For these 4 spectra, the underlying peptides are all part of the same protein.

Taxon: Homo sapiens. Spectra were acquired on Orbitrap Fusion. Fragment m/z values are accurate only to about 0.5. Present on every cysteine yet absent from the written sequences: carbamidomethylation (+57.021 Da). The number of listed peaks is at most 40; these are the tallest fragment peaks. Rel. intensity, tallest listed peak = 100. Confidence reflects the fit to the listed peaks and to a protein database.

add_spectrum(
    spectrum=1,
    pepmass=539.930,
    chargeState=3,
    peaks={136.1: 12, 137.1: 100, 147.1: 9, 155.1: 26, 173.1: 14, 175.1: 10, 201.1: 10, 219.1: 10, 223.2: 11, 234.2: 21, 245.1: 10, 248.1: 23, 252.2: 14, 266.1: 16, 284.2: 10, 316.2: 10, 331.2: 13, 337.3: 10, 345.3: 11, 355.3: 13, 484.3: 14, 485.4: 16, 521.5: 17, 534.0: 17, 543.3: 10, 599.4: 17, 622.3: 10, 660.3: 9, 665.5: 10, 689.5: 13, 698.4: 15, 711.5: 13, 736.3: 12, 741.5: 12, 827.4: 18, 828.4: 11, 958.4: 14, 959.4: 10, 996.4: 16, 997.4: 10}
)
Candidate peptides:
1. K[+8.0142]EEEK[+8.0142]MEVDEAEK[+8.0142] (0.99)
Fragment assignments: y1-H2O = 137.1; y1 = 155.1; b2-H2O = 248.1; b2 or y2-H2O = 266.1; y2 = 284.2; y3 = 355.3; y4 = 484.3; precursor-H2O 3+ = 534.0; y5 = 599.4; b5 = 660.3; y6 = 698.4; y12 2+ = 741.5; y7 = 827.4; y7 iso1 = 828.4; y8 = 958.4; y8 iso1 = 959.4

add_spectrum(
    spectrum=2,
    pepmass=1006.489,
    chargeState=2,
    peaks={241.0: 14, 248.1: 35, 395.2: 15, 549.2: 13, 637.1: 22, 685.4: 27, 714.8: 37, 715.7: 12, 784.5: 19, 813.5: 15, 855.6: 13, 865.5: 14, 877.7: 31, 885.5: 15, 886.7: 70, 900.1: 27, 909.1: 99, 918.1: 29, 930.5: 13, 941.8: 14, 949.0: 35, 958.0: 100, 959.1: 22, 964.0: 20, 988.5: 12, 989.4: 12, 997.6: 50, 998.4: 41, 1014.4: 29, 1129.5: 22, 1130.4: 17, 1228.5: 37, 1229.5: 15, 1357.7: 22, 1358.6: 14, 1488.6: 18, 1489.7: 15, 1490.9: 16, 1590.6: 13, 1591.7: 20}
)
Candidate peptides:
1. EEEK[+8.0142]MEVDEAEK[+8.0142]K[+8.0142]EEK[+8.0142] (0.99)
Fragment assignments: b2-H2O = 241.0; y3-H2O = 395.2; y4 = 549.2; b5-H2O = 637.1; y5 = 685.4; y14 2+ = 877.7; y7 = 885.5; precursor-H2O 2+ = 997.6; y8 = 1014.4; y9 = 1129.5; y9 iso1 = 1130.4; y10 = 1228.5; y10 iso1 = 1229.5; y11 = 1357.7; y11 iso1 = 1358.6; y12 = 1488.6; y12 iso1 = 1489.7

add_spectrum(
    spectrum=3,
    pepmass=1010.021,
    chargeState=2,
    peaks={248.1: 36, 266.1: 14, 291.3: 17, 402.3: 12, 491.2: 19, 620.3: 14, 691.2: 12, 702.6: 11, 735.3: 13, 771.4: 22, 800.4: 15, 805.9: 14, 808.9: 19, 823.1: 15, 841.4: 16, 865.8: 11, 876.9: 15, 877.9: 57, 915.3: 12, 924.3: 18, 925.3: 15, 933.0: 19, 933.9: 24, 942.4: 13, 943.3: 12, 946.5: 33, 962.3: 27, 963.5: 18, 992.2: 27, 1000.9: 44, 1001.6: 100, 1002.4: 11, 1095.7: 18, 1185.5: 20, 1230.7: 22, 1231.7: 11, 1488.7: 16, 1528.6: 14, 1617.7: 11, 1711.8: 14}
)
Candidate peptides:
1. EK[+8.0142]K[+8.0142]EEEK[+8.0142]MEVDEAEK[+8.0142]K[+8.0142] (0.99)
Fragment assignments: b2-H2O = 248.1; b2 = 266.1; y2 = 291.3; b3 = 402.3; y4 = 491.2; y5 = 620.3; y6 = 735.3; b6-H2O = 771.4; b13 2+ or y13-H2O 2+ = 800.4; y14 2+ = 877.9; b15 2+ = 933.0; y8-NH3 = 946.5; precursor-H2O 2+ = 1000.9; b9 = 1185.5; y10 = 1230.7; y10 iso1 = 1231.7; y12 = 1488.7; b12 = 1528.6; y13 = 1617.7; b14-NH3 = 1711.8

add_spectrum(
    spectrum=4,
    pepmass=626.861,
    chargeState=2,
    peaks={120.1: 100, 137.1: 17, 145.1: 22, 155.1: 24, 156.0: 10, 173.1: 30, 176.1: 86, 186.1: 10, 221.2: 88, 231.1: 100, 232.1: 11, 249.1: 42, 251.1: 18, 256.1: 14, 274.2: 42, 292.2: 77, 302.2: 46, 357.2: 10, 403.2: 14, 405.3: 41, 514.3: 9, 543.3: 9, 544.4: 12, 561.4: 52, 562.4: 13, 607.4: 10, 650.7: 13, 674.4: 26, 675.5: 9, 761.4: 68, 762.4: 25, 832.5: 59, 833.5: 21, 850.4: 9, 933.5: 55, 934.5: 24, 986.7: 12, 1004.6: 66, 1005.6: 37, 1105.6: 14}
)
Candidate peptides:
1. FTATASLGVIHK[+8.0142] (0.99)
Fragment assignments: y1-H2O = 137.1; y1 = 155.1; a2 = 221.2; b2-H2O = 231.1; b2 = 249.1; y2-H2O = 274.2; y2 or a3 = 292.2; b3-H2O = 302.2; b4-H2O = 403.2; y3 = 405.3; y5-H2O = 543.3; y5-NH3 or y11-H2O 2+ = 544.4; y5 = 561.4; y5 iso1 = 562.4; y6 = 674.4; y6 iso1 = 675.5; y7 = 761.4; y7 iso1 = 762.4; y8 = 832.5; y8 iso1 = 833.5; y9 = 933.5; y9 iso1 = 934.5; y10-H2O = 986.7; y10 = 1004.6; y10 iso1 = 1005.6; y11 = 1105.6

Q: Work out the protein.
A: 26S proteasome non-ATPase regulatory subunit 1 (PSMD1, Q99460).

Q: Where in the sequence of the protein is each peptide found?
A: FTATASLGVIHK (402-413), EKKEEEKMEVDEAEKK (847-862), KEEEKMEVDEAEK (849-861), EEEKMEVDEAEKKEEK (850-865).

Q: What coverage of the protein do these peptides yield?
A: 3% (31 of 953 residues).